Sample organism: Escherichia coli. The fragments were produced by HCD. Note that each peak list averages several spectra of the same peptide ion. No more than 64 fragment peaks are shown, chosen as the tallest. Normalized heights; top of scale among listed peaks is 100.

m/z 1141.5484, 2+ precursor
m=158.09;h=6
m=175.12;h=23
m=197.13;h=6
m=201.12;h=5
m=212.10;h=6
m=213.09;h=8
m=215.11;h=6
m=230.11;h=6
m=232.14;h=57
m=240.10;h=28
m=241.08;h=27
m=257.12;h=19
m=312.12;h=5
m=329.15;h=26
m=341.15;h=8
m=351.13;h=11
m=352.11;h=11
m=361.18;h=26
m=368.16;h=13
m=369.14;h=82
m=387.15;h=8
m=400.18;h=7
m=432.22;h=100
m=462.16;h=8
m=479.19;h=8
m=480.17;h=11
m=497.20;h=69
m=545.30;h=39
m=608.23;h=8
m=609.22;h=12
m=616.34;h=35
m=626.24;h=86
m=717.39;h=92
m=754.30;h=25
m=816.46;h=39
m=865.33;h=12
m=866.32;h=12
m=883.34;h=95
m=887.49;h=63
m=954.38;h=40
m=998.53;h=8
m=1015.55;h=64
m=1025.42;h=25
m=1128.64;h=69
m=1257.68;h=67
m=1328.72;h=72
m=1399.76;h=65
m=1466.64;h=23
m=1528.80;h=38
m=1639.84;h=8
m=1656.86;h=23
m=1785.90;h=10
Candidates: {"Q[Gln->pyro-Glu]EQQEQEAAELQAVTAIAEGR": "99%"}
PTMs: cyclisation to pyroglutamate on Q1
Calculated monoisotopic mass: 2281.0822 Da
Matched intensity: 96%
Bond coverage: 19 of 20
Taxon: Escherichia coli
Stretches of unproven order: Q1-E2
Fragment ions:
y4	432.22
b7	883.34
y7	717.39
b5	626.24
b3	369.14
y13	1328.72
b4	497.20
y11	1128.64
y12	1257.68
y14	1399.76
y10	1015.55
y9	887.49
y2	232.14
b8	954.38
y5	545.30
y8	816.46
y15	1528.80
y6	616.34
b2	241.08
y3	361.18
QEA internal	329.15
b6	754.30
b9	1025.42
y16	1656.86
b13	1466.64
y1	175.12
QQ internal	257.12
b7-NH3	866.32
b5-NH3	609.22
b7-H2O	865.33
b4-NH3	480.17
b3-NH3	352.11
b3-H2O	351.13
y17	1785.90
b5-H2O	608.23
a2	213.09
b4-H2O	479.19
y16-NH3	1639.84
a3	341.15
EQE internal	387.15
y10-NH3	998.53
QEAA internal	400.18
y1-NH3	158.09
y2-NH3	215.11
VT internal	201.12